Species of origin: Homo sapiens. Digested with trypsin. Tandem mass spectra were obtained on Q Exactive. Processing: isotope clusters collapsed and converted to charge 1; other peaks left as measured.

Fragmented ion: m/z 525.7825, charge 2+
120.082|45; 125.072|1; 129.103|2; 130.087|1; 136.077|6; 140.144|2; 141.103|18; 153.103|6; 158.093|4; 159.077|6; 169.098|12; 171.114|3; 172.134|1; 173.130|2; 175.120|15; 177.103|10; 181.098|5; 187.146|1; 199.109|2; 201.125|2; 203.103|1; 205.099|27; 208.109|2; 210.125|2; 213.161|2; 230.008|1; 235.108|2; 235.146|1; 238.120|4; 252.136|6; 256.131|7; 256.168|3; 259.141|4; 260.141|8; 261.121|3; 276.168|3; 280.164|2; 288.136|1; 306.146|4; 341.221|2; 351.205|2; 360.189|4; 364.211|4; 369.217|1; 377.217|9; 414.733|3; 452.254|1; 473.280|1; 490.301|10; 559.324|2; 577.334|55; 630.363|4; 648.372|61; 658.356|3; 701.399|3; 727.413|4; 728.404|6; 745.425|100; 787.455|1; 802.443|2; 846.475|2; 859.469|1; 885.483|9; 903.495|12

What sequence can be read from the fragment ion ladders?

The precursor ion at m/z 525.7825 carries charge 2+, so its neutral mass is 1049.550 Da.

y ladder, starting at 19.018 for water plus a proton, read from the C-terminus:
y1 175.120: +156.102 = R
y2 276.168: +101.048 = T
y3 377.217: +101.049 = T
y4 490.301: +113.084 = L/I
y5 577.334: +87.033 = S
y6 648.372: +71.038 = A
y7 745.425: +97.053 = P
y8 846.475: +101.050 = T
y9 903.495: +57.020 = G
Remainder from the last y ion to MH+: 147.06 = F

b series, N-terminal end first, starting from the mass of a proton (1.007):
b2 205.099: +204.092 = a gap that may be F + G (this step gives no order)
b3 306.146: +101.047 = T

For the matched peptide, FGTPASLTTR, the calculated mass is 1049.551 Da. Note that the steps do not separate L from I.

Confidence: 99%
Assigned peaks:
* 175.120 = y1
* 276.168 = y2
* 377.217 = y3
* 490.301 = y4
* 577.334 = y5
* 648.372 = y6
* 745.425 = y7
* 846.475 = y8
* 903.495 = y9
* 452.254 = y9²⁺
* 205.099 = b2
* 306.146 = b3
* 158.093 = y1-NH3
* 259.141 = y2-NH3
* 360.189 = y3-NH3
* 473.280 = y4-NH3
* 559.324 = y5-H2O
* 280.164 = y5-H2O²⁺
* 630.363 = y6-H2O
* 727.413 = y7-H2O
* 728.404 = y7-NH3
* 364.211 = y7-H2O²⁺
* 414.733 = y8-H2O²⁺
* 885.483 = y9-H2O
* 288.136 = b3-H2O
* 177.103 = a2
* 141.103 = PA-CO internal
* 159.077 = GT internal
* 169.098 = PA internal
* 171.114 = TP-CO internal
* 173.130 = SL-CO internal
* 181.098 = TP-H2O internal
* 199.109 = TP internal
* 201.125 = SL internal
* 203.103 = TT internal
* 238.120 = GTP-H2O internal
* 256.131 = GTP internal
* 369.217 = PASL internal
* 120.082 = F immonium